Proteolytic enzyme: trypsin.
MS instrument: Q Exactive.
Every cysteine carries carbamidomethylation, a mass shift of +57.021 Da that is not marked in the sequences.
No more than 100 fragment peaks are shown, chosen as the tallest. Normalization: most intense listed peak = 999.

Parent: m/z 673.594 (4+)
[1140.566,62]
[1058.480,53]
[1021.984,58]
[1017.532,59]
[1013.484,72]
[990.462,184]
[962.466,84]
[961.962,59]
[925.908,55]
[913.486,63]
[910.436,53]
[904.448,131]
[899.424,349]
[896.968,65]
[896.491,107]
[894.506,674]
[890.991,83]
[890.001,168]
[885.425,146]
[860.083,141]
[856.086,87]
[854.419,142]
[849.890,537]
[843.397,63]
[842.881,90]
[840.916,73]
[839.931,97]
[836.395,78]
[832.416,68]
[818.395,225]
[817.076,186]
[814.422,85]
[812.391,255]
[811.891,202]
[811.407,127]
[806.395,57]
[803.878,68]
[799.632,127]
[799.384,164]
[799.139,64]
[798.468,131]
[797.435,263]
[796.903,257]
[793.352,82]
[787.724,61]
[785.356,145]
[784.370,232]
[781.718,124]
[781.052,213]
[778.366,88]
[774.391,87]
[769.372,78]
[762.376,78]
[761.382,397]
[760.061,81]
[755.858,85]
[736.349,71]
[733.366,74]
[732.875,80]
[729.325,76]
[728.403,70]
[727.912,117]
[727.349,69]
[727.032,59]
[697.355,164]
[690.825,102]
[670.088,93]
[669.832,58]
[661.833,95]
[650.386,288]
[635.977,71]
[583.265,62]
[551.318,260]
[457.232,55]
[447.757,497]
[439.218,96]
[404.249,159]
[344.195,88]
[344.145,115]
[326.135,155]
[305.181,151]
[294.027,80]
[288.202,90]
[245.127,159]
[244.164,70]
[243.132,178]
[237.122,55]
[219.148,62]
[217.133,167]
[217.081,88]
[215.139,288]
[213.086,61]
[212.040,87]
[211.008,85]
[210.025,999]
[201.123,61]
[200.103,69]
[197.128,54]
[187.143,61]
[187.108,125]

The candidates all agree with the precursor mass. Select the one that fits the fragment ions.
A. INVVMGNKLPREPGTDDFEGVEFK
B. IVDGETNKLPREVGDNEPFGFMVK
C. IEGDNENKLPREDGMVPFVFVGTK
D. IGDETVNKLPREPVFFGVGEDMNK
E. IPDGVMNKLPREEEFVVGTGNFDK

Answer: C (IEGDNENKLPREDGMVPFVFVGTK). Matched b and y fragment ions: 1 for A, 1 for B, 15 for C, 1 for D and 2 for E.

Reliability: confident
Fragment ions: a2 at 215.139 | b2 at 243.132 | y3 at 305.181 | VPF internal at 344.195 | y4 at 404.249 | y8^2+ at 447.757 | y5 at 551.318 | y6 at 650.386 | b13^2+ at 755.858 | b14^2+ at 784.370 | y22^3+ at 817.076 | y15^2+ at 839.931 | b15^2+ at 849.890 | y23^3+ at 860.083 | y8 at 894.506 | b16^2+ at 899.424 | b9 at 1013.484